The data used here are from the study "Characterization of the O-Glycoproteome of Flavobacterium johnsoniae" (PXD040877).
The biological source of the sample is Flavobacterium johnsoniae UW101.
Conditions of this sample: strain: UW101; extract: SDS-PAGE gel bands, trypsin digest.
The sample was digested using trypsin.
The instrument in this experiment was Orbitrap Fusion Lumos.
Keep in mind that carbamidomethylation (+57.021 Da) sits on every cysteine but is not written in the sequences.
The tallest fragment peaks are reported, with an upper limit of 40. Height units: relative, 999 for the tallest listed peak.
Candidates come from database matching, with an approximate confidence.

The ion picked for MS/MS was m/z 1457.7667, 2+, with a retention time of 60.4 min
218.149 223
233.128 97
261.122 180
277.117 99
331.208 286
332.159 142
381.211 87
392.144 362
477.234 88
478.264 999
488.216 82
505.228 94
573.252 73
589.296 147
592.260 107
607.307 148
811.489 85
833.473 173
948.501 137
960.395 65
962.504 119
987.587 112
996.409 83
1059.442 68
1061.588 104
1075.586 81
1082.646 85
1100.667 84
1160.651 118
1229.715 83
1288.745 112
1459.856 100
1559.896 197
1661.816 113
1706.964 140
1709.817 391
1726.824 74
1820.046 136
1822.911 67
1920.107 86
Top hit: FEDLSTSSEVLFTGIKVIDLIEPYAK, 99%
PTMs: none; Precursor mass error: -2.6 ppm; Species: Flavobacterium johnsoniae; Measured neutral mass: 2913.519 Da; Order taken from the database: F1-E2, T6-E9, T13-I15, A25-K26
Ion assignments: [(478.264, "y(4)"), (392.144, "b(3)"), (218.149, "y(2)"), (1559.896, "y(14)"), (261.122, "internal PY"), (833.473, "y(7)"), (607.307, "y(5)"), (589.296, "y(5)-H2O"), (332.159, "internal PYA"), (1706.964, "y(15)"), (948.501, "y(8)"), (1820.046, "y(16)"), (1160.651, "y(10)"), (1288.745, "y(11)"), (592.260, "b(5)"), (1061.588, "y(9)"), (277.117, "b(2)"), (233.128, "internal PY-CO"), (505.228, "b(4)"), (477.234, "a(4)"), (381.211, "y(3)"), (996.409, "b(9)")]